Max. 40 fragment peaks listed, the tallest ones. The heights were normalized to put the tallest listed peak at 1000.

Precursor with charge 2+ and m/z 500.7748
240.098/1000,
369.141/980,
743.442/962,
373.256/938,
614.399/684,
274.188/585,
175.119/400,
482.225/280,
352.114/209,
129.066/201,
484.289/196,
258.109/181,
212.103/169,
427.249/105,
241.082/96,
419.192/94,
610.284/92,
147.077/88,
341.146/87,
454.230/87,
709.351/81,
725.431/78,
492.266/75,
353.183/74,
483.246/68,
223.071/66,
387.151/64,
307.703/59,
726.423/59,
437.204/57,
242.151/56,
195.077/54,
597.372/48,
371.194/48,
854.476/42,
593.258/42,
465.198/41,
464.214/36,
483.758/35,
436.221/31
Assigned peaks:
175.119: y1+
240.098: b2-H2O+
241.082: b2-NH3+
242.151: LQ internal
258.109: b2+
274.188: y2+
307.703: y5++
353.183: QEL-H2O internal
369.141: b3-H2O+
371.194: QEL internal
373.256: y3+
387.151: b3+
427.249: y7-H2O++
482.225: b4-H2O+
484.289: y4-NH3+
492.266: precursor-NH3++
597.372: y5-NH3+
610.284: b5-H2O+
614.399: y5+
709.351: b6-H2O+
725.431: y6-H2O+
743.442: y6+
854.476: y7-NH3+
Best match: EQELQVVR, 99%
PTMs: none
Elemental formula: C42H73N13O15
Intensity explained: 83%
Measured neutral mass: 999.535 Da

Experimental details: Recorded for this sample: run type: standard. Precursors were fragmented using HCD. Material: synthetic peptides.